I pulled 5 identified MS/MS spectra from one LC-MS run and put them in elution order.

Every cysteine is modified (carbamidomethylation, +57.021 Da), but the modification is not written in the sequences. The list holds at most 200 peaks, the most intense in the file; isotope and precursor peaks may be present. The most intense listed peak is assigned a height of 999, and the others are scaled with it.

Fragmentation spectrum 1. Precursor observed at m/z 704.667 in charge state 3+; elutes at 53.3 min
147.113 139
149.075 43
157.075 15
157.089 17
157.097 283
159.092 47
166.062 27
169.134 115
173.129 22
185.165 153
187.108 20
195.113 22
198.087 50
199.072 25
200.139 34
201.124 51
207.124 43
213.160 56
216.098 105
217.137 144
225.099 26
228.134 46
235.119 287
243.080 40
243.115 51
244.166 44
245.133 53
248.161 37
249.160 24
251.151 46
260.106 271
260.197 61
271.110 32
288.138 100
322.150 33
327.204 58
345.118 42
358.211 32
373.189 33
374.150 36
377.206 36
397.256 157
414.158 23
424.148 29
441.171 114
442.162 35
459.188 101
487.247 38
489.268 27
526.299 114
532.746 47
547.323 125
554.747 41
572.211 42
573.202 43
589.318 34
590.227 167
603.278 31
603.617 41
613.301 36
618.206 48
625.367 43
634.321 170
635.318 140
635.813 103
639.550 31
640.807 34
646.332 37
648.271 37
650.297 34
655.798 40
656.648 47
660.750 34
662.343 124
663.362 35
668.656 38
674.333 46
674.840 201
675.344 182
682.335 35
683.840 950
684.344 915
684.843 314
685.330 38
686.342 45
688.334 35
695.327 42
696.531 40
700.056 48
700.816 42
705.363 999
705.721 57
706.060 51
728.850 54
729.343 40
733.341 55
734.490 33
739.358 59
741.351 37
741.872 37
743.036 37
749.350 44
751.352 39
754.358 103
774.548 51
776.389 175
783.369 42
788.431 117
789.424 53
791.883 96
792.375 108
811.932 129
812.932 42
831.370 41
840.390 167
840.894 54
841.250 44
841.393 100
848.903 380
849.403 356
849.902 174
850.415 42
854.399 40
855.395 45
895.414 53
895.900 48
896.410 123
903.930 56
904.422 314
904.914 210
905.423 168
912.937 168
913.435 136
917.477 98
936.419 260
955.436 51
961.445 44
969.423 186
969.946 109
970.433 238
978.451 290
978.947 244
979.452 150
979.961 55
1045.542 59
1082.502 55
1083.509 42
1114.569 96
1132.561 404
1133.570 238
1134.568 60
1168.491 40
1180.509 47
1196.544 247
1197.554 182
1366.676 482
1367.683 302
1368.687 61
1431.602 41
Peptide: [Carbamyl]-IMQNTDPHSQEYVEHLK - near certain, 99%
Ion assignments: y1 (147.113) | b1 (157.097) | int. NT-18 (198.087) | int. PH-28 (207.124) | int. NT (216.098) | int. HS (225.099) | int. PH (235.119) | int. HL (251.151) | int. MQ (260.106) | y2 (260.197) | b2 (288.138) | int. PHS (322.150) | int. MQN (374.150) | y3 (397.256) | y4 (526.299) | y5 (625.367) | y11-18(2+) (674.840) | y11-18(2+) M+1 (675.344) | y11(2+) (683.840) | y11(2+) M+1 (684.344) | y11(2+) M+2 (684.843) | y12(2+) (741.351) | y13-17(2+) (783.369) | y6 (788.431) | y13(2+) (791.883) | y14-17(2+) (840.390) | y14-17(2+) M+1 (840.894) | y14-17(2+) M+2 (841.393) | y14(2+) (848.903) | y14(2+) M+1 (849.403) | y14(2+) M+2 (849.902) | y15-18(2+) (903.930) | y15-17(2+) (904.422) | y15(2+) (912.937) | y15(2+) M+1 (913.435) | y7 (917.477) | y16-17(2+) (969.946) | y16(2+) (978.451) | y16(2+) M+1 (978.947) | y16(2+) M+2 (979.452) | y16(2+) M+3 (979.961) | y8 (1045.542) | y9 (1132.561) | y9 M+1 (1133.570) | y9 M+2 (1134.568) | y11 (1366.676) | y11 M+1 (1367.683) | y11 M+2 (1368.687)

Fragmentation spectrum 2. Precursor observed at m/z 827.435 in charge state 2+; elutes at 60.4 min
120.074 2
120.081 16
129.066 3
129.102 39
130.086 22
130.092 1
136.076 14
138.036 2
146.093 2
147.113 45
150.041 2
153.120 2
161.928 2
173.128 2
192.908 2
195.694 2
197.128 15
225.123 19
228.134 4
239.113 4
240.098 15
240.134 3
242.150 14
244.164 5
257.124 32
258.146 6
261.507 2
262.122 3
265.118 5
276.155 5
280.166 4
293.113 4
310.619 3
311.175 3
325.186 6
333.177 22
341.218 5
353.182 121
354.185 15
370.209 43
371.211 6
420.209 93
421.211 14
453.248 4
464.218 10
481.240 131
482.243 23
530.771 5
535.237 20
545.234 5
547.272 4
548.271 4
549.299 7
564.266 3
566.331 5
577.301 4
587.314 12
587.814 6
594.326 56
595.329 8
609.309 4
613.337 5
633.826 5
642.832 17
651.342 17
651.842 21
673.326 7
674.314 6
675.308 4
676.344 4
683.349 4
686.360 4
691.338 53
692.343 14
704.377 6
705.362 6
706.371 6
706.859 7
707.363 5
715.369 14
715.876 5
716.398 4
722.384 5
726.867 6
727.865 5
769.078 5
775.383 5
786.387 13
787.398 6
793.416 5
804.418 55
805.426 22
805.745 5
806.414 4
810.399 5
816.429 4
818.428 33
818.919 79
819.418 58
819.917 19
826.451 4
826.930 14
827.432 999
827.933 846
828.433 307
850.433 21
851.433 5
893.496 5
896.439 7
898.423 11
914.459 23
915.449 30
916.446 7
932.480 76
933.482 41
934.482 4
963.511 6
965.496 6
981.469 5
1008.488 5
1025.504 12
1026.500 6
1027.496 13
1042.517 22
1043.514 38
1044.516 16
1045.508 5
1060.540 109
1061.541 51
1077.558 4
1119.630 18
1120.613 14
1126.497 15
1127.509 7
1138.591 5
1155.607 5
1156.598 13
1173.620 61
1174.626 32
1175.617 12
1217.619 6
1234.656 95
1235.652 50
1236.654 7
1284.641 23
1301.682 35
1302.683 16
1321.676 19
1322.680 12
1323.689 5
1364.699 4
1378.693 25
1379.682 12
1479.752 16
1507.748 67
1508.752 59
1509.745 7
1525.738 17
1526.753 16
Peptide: [Gln->pyro-Glu]-QLQQLQQLRDSGEK - near certain, 99%
Ion assignments: y1-18 (129.102) | y1-17 (130.086) | y1 (147.113) | a2 (197.128) | b2 (225.123) | int. LQ (242.150) | int. QQ (257.124) | y2-18 (258.146) | y2 (276.155) | a3 (325.186) | y3 (333.177) | b3 (353.182) | b3 M+1 (354.185) | int. LQQ (370.209) | int. LQQ M+1 (371.211) | y4 (420.209) | y4 M+1 (421.211) | a4 (453.248) | b4-17 (464.218) | b4 (481.240) | b4 M+1 (482.243) | y9(2+) (530.771) | y5 (535.237) | a5 (566.331) | b5-17 (577.301) | y10(2+) (587.314) | y10(2+) M+1 (587.814) | b5 (594.326) | b5 M+1 (595.329) | b10-17(2+) (609.309) | y11-17(2+) (642.832) | y11(2+) (651.342) | y11(2+) M+1 (651.842) | y6-18 (673.326) | y6-17 (674.314) | y6 (691.338) | y6 M+1 (692.343) | b6-18 (704.377) | b6-17 (705.362) | y12-17(2+) (706.859) | y12-17(2+) M+1 (707.363) | y12(2+) (715.369) | y12(2+) M+1 (715.876) | b6 (722.384) | y7 (804.418) | y7 M+1 (805.426) | precursor-18(2+) (818.428) | precursor-17(2+) (818.919) | precursor-17(2+) M+1 (819.418) | precursor-17(2+) M+2 (819.917) | precursor(2+) (827.432) | precursor(2+) M+1 (827.933) | precursor(2+) M+2 (828.433) | b7 (850.433) | b7 M+1 (851.433) | y8-18 (914.459) | y8-17 (915.449) | y8-17 M+1 (916.446) | y8 (932.480) | y8 M+1 (933.482) | y8 M+2 (934.482) | y9-18 (1042.517) | y9-17 (1043.514) | y9-17 M+1 (1044.516) | y9 (1060.540) | y9 M+1 (1061.541) | b9 (1119.630) | y10-18 (1155.607) | y10-17 (1156.598) | y10 (1173.620) | y10 M+1 (1174.626) | b10-17 (1217.619) | b10 (1234.656) | b10 M+1 (1235.652) | b10 M+2 (1236.654) | y11-17 (1284.641) | y11 (1301.682) | y11 M+1 (1302.683) | b11 (1321.676) | b11 M+1 (1322.680) | b11 M+2 (1323.689) | b12 (1378.693) | a13 (1479.752) | b13 (1507.748) | b13 M+1 (1508.752) | b13 M+2 (1509.745)

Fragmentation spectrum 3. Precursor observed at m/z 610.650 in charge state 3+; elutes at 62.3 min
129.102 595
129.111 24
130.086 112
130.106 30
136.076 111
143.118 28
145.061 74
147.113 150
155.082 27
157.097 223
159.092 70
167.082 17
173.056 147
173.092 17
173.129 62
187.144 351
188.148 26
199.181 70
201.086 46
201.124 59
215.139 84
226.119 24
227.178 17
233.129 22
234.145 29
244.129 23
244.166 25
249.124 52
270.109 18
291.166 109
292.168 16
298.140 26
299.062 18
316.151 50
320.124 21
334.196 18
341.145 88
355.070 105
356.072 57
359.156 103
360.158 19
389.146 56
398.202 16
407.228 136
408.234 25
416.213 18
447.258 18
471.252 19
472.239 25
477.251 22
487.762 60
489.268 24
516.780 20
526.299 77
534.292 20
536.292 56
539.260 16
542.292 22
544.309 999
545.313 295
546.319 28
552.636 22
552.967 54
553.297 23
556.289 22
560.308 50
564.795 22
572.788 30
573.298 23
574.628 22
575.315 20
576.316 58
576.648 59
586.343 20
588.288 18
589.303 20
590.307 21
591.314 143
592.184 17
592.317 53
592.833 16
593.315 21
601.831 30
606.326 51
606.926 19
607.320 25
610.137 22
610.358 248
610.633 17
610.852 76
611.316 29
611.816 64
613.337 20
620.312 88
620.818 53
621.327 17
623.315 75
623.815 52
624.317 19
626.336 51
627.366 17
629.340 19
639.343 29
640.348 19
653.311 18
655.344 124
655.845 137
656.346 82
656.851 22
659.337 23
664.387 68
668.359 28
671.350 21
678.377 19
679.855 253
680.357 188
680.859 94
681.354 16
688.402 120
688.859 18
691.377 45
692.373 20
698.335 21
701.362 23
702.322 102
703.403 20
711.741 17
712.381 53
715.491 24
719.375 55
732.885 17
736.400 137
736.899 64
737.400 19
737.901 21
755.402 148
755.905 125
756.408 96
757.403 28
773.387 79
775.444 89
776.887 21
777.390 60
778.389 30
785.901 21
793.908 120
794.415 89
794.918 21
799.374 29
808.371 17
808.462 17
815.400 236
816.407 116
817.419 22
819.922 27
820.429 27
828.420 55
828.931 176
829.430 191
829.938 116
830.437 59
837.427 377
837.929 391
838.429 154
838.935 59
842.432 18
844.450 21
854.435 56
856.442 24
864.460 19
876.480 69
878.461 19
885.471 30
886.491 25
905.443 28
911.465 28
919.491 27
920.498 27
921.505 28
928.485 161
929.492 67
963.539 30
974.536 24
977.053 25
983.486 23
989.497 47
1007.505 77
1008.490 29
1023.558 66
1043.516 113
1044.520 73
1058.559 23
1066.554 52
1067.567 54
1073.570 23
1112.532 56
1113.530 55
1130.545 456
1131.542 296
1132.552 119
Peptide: [Carbamyl]-ISDIITRNTNDPGVGSK - near certain, 99%
Ion assignments: a1 (129.102) | y1-17 (130.086) | a1 M+1 (130.106) | int. GS (145.061) | y1 (147.113) | int. PG (155.082) | b1 (157.097) | int. IT-28 (187.144) | int. IT-28 M+1 (188.148) | int. II-28 (199.181) | int. IT (215.139) | b2-18 (226.119) | int. II (227.178) | y2 (234.145) | b2 (244.129) | int. DPG (270.109) | y3 (291.166) | y3 M+1 (292.168) | int. SDI-18 (298.140) | int. SDI (316.151) | b3-18 (341.145) | b3 (359.156) | b3 M+1 (360.158) | int. PGVGS (398.202) | y5 (447.258) | b4 (472.239) | y6-18 (526.299) | y6 (544.309) | y6 M+1 (545.313) | y6 M+2 (546.319) | y11(2+) (572.788) | y12(2+) (623.315) | y12(2+) M+1 (623.815) | y12(2+) M+2 (624.317) | y7 (659.337) | b6-18 (668.359) | y13(2+) (679.855) | y13(2+) M+1 (680.357) | y13(2+) M+2 (680.859) | y14(2+) (736.400) | y14(2+) M+1 (736.899) | y14(2+) M+2 (737.400) | y14(2+) M+3 (737.901) | y8 (773.387) | y15(2+) (793.908) | y15(2+) M+1 (794.415) | y15(2+) M+2 (794.918) | y16-18(2+) (828.420) | y16(2+) (837.427) | y16(2+) M+1 (837.929) | y16(2+) M+2 (838.429) | y16(2+) M+3 (838.935)

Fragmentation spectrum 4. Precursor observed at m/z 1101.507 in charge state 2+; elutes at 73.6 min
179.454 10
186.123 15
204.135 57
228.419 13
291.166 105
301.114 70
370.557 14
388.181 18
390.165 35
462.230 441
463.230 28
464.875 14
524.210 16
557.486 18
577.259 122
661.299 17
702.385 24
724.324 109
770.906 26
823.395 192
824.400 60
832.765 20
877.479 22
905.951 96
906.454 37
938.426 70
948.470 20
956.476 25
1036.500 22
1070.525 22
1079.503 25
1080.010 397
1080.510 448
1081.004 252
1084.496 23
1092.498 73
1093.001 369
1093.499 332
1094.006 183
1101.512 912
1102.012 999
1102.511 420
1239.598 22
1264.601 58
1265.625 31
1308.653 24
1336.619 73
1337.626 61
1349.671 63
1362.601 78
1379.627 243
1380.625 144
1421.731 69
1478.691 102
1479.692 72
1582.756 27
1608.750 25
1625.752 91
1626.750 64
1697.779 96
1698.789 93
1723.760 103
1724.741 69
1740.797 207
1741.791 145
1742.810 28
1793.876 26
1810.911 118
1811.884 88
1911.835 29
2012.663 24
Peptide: [Carbamyl]-SCTPYELRTIDVFDGNSGK - near certain, 99%
Ion assignments: y2-18 (186.123) | y2 (204.135) | y3 (291.166) | y4-17 (388.181) | int. PYE (390.165) | y5 (462.230) | y5 M+1 (463.230) | y6 (577.259) | y7 (724.324) | y8 (823.395) | y8 M+1 (824.400) | y16(2+) (905.951) | y16(2+) M+1 (906.454) | y9 (938.426) | y17(2+) (956.476) | y18(2+) (1036.500) | precursor-18(2+) (1092.498) | precursor-17(2+) (1093.001) | precursor-17(2+) M+1 (1093.499) | precursor-17(2+) M+2 (1094.006) | precursor(2+) (1101.512) | precursor(2+) M+1 (1102.012) | precursor(2+) M+2 (1102.511) | b10 (1264.601) | y12 (1308.653) | b11-17 (1362.601) | b11 (1379.627) | b11 M+1 (1380.625) | y13 (1421.731) | b12 (1478.691) | b12 M+1 (1479.692) | b13-17 (1608.750) | b13 (1625.752) | b13 M+1 (1626.750) | b14-17 (1723.760) | b14 (1740.797) | b14 M+1 (1741.791) | y16-17 (1793.876) | y16 (1810.911) | b16 (1911.835)

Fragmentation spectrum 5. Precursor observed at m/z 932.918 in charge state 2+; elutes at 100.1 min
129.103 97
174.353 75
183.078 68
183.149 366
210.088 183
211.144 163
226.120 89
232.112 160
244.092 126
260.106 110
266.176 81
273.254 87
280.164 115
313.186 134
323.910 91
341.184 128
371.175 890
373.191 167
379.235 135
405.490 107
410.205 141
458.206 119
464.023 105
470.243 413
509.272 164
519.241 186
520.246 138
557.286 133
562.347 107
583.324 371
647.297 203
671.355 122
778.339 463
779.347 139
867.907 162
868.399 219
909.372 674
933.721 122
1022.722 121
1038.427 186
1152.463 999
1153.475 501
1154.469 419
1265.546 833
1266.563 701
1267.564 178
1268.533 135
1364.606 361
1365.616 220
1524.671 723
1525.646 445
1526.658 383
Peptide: [Carbamyl]-SPICVLNEMMQNEEK - near certain, 99%
Ion assignments: y1-18 (129.103) | int. PI-28 (183.149) | b2-18 (210.088) | int. PI (211.144) | int. CV-28 (232.112) | int. NE (244.092) | int. CV (260.106) | a3 (313.186) | b3 (341.184) | int. PIC (371.175) | int. ICV (373.191) | int. PICV (470.243) | y4 (519.241) | int. PICVL (583.324) | y5 (647.297) | y6 (778.339) | y6 M+1 (779.347) | y14(2+) (867.907) | y7 (909.372) | y8 (1038.427) | y9 (1152.463) | y9 M+1 (1153.475) | y10 (1265.546) | y11 (1364.606) | y11 M+1 (1365.616) | y12 (1524.671)

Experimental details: The sample under study is from Homo sapiens. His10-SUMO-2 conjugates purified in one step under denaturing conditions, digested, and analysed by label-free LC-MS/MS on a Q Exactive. Sample conditions: strain: U2OS; treatment: untreated; time: 0 h; extract: His10-SUMO-2 conjugate purification (denaturing). The digesting enzyme was trypsin. MS2 fragmentation method: HCD.